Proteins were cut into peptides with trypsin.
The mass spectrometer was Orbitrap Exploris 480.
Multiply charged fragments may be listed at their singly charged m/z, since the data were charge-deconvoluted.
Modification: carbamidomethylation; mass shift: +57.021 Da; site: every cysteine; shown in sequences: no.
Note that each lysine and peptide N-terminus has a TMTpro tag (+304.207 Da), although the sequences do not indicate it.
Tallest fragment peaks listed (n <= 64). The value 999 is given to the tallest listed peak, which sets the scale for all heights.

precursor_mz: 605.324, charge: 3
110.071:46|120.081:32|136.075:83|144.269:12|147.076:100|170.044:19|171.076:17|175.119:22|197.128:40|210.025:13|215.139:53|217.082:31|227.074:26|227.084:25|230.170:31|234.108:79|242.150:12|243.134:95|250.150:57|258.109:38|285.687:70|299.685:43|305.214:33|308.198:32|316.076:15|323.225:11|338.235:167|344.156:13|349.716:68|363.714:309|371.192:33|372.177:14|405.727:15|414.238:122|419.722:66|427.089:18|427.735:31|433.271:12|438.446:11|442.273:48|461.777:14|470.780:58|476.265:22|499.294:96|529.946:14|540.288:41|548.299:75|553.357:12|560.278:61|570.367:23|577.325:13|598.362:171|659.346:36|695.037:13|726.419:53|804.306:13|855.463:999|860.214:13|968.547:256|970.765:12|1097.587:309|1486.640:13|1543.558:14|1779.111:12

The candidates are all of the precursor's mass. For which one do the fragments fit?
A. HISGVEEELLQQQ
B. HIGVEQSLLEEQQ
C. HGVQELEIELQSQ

Pick C, HGVQELEIELQSQ. Count of matched b and y ions: 2 for A, 3 for B and 12 for C.

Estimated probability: 0.99
Labelled peaks: 855.46 = b5 | 363.71 = b4(2+) | 1097.59 = b7 | 968.55 = b6 | 598.36 = b3 | 147.08 = y1 | 499.29 = b2 | 243.13 = int(EL) | 234.11 = y2 | 419.72 = b5-NH3(2+) | 250.15 = b2(2+) | 726.42 = b4 | 215.14 = int(EL-CO) | 442.27 = b1 | 110.07 = imm H | 299.69 = b3(2+) | 540.29 = b7-H2O(2+) | 258.11 = int(QE) | 305.21 = intact tag | 371.19 = int(QEL) | 217.08 = y2-NH3 | 570.37 = a3 | 476.27 = b6-NH3(2+) | 372.18 = int(ELE) | 344.16 = y3-H2O | 242.15 = int(LQ)